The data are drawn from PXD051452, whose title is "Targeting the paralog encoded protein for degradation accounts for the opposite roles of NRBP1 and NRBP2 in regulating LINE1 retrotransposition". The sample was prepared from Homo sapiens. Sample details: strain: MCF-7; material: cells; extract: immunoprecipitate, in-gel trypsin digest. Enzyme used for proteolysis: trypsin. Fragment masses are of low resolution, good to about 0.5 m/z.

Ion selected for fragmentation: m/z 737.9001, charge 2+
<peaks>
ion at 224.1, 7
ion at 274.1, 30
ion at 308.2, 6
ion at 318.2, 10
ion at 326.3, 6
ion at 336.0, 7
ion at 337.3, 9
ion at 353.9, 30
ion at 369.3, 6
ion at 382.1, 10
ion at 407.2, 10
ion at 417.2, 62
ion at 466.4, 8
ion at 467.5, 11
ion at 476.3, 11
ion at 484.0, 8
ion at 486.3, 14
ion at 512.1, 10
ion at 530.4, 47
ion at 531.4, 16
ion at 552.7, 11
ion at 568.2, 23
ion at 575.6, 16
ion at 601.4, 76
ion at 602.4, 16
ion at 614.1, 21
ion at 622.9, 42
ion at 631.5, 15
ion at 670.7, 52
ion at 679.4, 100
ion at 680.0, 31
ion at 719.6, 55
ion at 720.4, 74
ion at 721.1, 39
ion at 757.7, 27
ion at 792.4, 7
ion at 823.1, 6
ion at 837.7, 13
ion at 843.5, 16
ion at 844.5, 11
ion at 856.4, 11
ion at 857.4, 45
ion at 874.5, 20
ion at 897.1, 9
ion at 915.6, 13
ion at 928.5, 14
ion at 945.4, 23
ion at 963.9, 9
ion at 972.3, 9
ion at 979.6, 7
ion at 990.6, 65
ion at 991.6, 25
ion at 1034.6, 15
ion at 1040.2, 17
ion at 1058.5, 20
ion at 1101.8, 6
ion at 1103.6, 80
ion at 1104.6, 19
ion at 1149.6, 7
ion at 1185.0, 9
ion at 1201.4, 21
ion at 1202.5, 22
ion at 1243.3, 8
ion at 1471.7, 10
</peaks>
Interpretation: GNSIIM(+15.99)LEALE(+14.02)RV, 90%
Modifications: oxidation on M6 and methylation on E11
Chemical formula: C63H111N17O21S
Theoretical neutral mass: 1473.7861 Da
Precursor error: -0.3 ppm
Cleavages seen: 8 of 12
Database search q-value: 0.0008
Precursor neutral mass: 1473.786 Da
What each peak is: 679.4 (b12++), 1103.6 (y9+), 601.4 (y5+), 990.6 (y8+), 417.2 (y3+), 530.4 (y4+), 857.4 (b8-NH3+), 274.1 (y2+), 991.6 (y8+ isotope), 945.4 (b9+), 1058.5 (b10+), 874.5 (b8+), 1104.6 (y9+ isotope), 531.4 (y4+ isotope), 843.5 (y7+), 602.4 (y5+ isotope), 928.5 (b9-NH3+), 856.4 (b8-H2O+), 844.5 (y7+ isotope)